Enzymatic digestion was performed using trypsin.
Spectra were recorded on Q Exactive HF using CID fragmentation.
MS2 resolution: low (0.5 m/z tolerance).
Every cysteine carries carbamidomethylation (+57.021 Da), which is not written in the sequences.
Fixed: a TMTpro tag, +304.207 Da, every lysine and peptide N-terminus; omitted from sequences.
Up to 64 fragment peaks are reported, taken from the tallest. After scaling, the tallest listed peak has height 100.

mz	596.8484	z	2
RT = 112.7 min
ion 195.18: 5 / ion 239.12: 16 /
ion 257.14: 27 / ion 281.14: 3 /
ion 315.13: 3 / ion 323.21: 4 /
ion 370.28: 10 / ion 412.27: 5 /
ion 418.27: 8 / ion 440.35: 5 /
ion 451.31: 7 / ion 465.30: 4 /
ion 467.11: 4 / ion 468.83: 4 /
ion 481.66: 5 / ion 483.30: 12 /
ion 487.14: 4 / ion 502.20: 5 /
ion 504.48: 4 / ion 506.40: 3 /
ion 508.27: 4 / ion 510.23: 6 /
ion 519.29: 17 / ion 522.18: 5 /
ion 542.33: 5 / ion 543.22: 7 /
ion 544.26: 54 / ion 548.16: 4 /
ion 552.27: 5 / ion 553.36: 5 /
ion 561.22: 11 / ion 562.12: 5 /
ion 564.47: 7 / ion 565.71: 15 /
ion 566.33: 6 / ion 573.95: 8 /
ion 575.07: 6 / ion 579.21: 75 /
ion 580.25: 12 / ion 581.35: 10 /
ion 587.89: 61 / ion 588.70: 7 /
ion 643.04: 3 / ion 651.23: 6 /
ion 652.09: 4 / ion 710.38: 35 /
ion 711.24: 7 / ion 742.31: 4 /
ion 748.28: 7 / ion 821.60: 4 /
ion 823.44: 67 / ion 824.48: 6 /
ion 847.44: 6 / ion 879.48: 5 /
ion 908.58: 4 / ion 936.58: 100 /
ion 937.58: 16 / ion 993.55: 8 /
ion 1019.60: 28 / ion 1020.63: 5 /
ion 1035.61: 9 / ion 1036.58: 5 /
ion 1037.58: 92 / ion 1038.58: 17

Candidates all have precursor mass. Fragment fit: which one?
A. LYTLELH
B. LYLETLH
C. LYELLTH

Candidate C: LYELLTH.

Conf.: confident
Fragment annotation: 239.12 (y2-H2O+); 257.14 (y2+); 370.28 (y3+); 418.27 (b1+); 465.30 (y4-H2O+); 483.30 (y4+); 581.35 (b2+); 587.89 (precursor-H2O++); 710.38 (b3+); 711.24 (b3+ 13C); 823.44 (b4+); 824.48 (b4+ 13C); 908.58 (a5+); 936.58 (b5+); 937.58 (b5+ 13C); 1019.60 (b6-H2O+); 1020.63 (b6-H2O+ 13C); 1037.58 (b6+); 1038.58 (b6+ 13C)